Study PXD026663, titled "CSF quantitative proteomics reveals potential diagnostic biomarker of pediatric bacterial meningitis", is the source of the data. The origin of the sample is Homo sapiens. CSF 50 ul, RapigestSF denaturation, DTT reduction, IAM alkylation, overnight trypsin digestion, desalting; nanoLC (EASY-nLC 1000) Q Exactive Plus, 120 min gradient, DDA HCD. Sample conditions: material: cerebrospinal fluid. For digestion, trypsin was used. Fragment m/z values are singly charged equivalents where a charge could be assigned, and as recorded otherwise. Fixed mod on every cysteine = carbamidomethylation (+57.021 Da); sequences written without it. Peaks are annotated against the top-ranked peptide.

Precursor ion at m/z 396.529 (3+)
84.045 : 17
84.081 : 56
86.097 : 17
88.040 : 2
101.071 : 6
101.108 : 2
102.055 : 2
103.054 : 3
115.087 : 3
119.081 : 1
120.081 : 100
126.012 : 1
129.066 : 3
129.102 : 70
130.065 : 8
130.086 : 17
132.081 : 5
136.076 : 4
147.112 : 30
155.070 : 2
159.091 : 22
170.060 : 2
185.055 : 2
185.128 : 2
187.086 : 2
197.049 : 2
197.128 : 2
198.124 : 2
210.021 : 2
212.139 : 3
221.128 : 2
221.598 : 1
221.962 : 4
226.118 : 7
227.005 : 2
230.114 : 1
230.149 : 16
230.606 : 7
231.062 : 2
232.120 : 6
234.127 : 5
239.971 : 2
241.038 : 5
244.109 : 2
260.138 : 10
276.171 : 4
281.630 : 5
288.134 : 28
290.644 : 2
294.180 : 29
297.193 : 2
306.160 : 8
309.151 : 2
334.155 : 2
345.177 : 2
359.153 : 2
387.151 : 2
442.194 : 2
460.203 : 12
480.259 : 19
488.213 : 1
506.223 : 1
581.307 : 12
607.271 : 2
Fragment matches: {"immonium K-17": 84.081, "immonium D": 88.040, "immonium K": 101.108, "immonium F": 120.081, "y1-18": 129.102, "y1-17": 130.086, "y1": 147.112, "immonium W": 159.091, "b2-18": 212.139, "b4-18^2": 221.598, "b2": 230.149, "b4^2": 230.606, "internal N[Deamidated]D": 231.062, "y3-17^2": 232.120, "internal TW-28": 260.138, "y2-18": 276.171, "internal TW": 288.134, "y2": 294.180, "internal WF-28": 306.160, "internal WF": 334.155, "b3": 345.177, "internal KN[Deamidated]D": 359.153, "b4-18": 442.194, "b4": 460.203, "y3": 480.259, "internal KN[Deamidated]DF": 506.223, "y4": 581.307, "b5": 607.271}
Suggested sequence: TKN[Deamidated]DFTWFK
How sure: secure, 99%
Elemental formula: C57H78N12O16; Matched intensity: 78%; Order not shown by the fragments: T1-K2